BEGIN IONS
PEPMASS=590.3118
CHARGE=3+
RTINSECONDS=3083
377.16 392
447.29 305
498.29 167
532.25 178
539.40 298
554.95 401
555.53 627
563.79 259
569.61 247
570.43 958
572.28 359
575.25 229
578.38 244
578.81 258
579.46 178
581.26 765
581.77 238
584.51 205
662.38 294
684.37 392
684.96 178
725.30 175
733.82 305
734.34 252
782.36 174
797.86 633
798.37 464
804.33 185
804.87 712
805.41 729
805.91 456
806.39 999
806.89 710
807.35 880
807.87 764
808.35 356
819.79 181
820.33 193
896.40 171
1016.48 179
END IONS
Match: [+304.2071]-RYEAYGWHVQR
Confidence: confident
Modifications: a TMTpro tag on the N-terminus
Error: +0.3 ppm
Matched intensity: 14%
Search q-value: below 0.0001
Measured neutral mass: 1767.914 Da
Stretches of unproven order: R1-E3, A4-Y5, G6-W7
Annotated peaks: y4 at 539.40 | prec-H2O(3+) at 584.51 | b8(2+) at 684.37 | b9(2+) at 733.82 | y6 at 782.36 | b10(2+) at 797.86 | y8 at 1016.48

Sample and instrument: Organism: Streptomyces formicae. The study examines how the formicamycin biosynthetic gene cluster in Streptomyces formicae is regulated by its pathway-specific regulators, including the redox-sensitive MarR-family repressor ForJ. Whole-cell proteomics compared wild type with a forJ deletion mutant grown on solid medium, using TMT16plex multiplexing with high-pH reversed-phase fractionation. The sample: material: whole-cell biomass; medium: SFM agar; time: 5 days growth. Digested with trypsin. The instrument in this experiment was Orbitrap Eclipse; ions were fragmented by CID. Fragment m/z values are accurate only to about 0.5.